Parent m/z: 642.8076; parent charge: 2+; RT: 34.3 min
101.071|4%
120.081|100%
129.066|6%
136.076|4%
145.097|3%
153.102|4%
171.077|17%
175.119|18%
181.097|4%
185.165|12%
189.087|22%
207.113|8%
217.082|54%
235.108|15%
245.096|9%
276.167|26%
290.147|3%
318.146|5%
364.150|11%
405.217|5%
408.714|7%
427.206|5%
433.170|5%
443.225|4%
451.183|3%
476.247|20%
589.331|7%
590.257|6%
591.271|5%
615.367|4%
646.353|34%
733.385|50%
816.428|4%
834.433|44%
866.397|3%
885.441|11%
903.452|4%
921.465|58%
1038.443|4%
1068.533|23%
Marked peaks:
| m/z | ion |
|---|---|
| 175.12 | y1 +R |
| 276.17 | y2 +T |
| 476.25 | y4 +AE |
| 589.33 | y5 +L |
| 646.35 | y6 +G |
| 733.39 | y7 +S |
| 834.43 | y8 +T |
| 921.47 | y9 +S |
| 1068.53 | y10 +F |
| 217.08 | b2 +TD |
| 364.15 | b3 +F |
| 451.18 | b4 +S |
| 816.43 | y8-H2O |
| 408.71 | y8-H2O^2+ |
| 903.45 | y9-H2O |
| 433.17 | b4-H2O |
| 189.09 | a2 |
| 207.11 | internal FS-CO |
| 235.11 | internal FS |
| 120.08 | immonium F |
Proposed sequence: TDFSTSGLAETR [99%]
Modifications: none
Monoisotopic mass: 1283.5994 Da
Matched intensity: 81%
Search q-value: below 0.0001
Protein: Pentapeptide repeat-containing protein (FRAAL2569, Q0RMN1)
Taxon: Frankia alni
Residues the ladder does not order: T1-D2, A9-E10

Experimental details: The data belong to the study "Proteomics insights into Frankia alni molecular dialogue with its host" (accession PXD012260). The analysed material came from Frankia alni ACN14a. Sample conditions: strain: ACN14a. enzyme=trypsin. Recorded on Q Exactive.